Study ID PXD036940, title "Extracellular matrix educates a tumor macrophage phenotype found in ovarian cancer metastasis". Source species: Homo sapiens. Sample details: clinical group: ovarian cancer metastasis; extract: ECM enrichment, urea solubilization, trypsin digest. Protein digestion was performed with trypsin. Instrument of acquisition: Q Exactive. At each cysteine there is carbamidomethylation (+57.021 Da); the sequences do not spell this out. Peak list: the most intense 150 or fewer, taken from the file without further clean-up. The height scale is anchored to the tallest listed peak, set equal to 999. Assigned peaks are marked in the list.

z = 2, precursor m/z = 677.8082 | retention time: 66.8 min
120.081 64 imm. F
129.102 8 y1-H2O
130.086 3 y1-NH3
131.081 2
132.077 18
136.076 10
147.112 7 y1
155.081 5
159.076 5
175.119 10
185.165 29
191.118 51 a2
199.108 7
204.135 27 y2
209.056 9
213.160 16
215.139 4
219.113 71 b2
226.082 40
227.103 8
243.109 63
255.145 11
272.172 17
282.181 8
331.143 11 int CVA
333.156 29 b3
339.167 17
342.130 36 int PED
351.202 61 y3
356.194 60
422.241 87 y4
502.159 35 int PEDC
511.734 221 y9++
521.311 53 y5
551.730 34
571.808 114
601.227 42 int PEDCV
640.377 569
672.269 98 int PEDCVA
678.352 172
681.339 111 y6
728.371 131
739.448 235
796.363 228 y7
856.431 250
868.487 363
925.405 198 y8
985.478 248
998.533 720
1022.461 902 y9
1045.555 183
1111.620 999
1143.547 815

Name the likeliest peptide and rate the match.
1) FANPEDCVAFGK	confident

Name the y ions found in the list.
y1, y2, y3, y4, y5, y6, y7, y8 and y9.

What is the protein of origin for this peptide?
Microsomal glutathione S-transferase 1 (MGST1, P10620), residues 44 to 55.

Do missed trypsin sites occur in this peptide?
None present.

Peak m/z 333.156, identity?
The peak at m/z 333.156 is b3: the first 3 residues (FAN), charge 1+.